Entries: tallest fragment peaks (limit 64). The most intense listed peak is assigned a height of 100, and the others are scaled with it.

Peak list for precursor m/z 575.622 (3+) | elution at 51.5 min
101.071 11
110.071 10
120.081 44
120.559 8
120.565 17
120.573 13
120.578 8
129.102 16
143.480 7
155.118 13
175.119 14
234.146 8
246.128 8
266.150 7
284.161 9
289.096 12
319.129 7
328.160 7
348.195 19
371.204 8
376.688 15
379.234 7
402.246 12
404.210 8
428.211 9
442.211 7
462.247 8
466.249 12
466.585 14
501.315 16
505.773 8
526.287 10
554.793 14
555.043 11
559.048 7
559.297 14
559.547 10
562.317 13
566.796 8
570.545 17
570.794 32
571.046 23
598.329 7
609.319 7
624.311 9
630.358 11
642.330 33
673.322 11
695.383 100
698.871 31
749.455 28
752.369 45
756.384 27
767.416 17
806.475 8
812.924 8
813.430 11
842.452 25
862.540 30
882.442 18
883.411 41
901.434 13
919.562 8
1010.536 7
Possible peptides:
  TASHINQMFPNIHSK (near certain)
Share of listed intensity explained: 37%; Backbone bonds with an ion: 7 of 14; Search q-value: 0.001; Protein's organism: Caenorhabditis elegans; Precursor neutral mass: 1723.844 Da; Peptide ends: one end was not made by the enzyme
Peaks accounted for:
695.383 y(6)
752.369 b(7)
120.081 F immonium
883.411 b(8)
842.452 y(7)
348.195 y(6)(2+)
129.102 y(1)-18
376.688 b(7)(2+)
101.071 Q immonium
110.071 H immonium
624.311 b(6)
371.204 y(3)
462.247 internal PNIH
234.146 y(2)
442.211 b(8)(2+)
598.329 y(5)

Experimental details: Organism of origin: Caenorhabditis elegans. Experimental condition: treatment: BS3 cross-linking; dose: 0.5 mM BS3; extract: in-gel trypsin digest of cross-linked bands. The digest was prepared with trypsin. Spectra were acquired on Orbitrap Ascend.